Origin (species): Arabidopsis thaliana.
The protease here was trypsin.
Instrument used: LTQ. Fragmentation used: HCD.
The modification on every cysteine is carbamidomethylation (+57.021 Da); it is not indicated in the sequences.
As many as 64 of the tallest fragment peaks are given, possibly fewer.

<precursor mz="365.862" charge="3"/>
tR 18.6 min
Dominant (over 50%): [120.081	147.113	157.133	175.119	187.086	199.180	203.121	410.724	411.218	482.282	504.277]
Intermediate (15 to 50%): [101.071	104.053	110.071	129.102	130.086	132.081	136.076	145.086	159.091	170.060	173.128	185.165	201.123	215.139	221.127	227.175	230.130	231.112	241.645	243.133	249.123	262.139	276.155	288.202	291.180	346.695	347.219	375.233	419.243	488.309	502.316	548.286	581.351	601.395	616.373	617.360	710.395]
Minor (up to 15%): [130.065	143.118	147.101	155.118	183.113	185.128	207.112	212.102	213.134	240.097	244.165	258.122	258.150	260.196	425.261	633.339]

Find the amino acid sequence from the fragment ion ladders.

A precursor at m/z 365.862 with charge 3+ means a neutral mass of 1094.564 Da.

y series read C-terminus first; origin at water plus a proton (19.018):
y1 175.119: +156.101 = R
y2 288.202: +113.083 = L/I
y3 425.261: +137.059 = H
y4 482.282: +57.021 = G
y5 581.351: +99.069 = V
y6 710.395: +129.044 = E
Going from the last y ion to the whole peptide (MH+): 385.18 = unidentified residues

That gives <gap 385.18>EVGHLR; these steps do not settle the rest. Read L as L or I.

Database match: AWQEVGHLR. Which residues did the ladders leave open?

385.18: AWQ, 385.175 by calculation
Total: 1094.562 Da calculated, 1094.564 Da from the precursor.

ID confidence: confident, 99%
Annotated peaks: 411.218 = y(7)-NH3++; 410.724 = y(7)-H2O++; 175.119 = y(1); 482.282 = y(4); 548.286 = prec++; 230.130 = a(2); 159.091 = immonium W; 581.351 = y(5); 288.202 = y(2); 241.645 = y(4)++; 110.071 = immonium H; 101.071 = immonium Q; 710.395 = y(6); 291.180 = y(5)++; 346.695 = y(6)-H2O++; 258.122 = b(2); 425.261 = y(3); 213.134 = y(3)++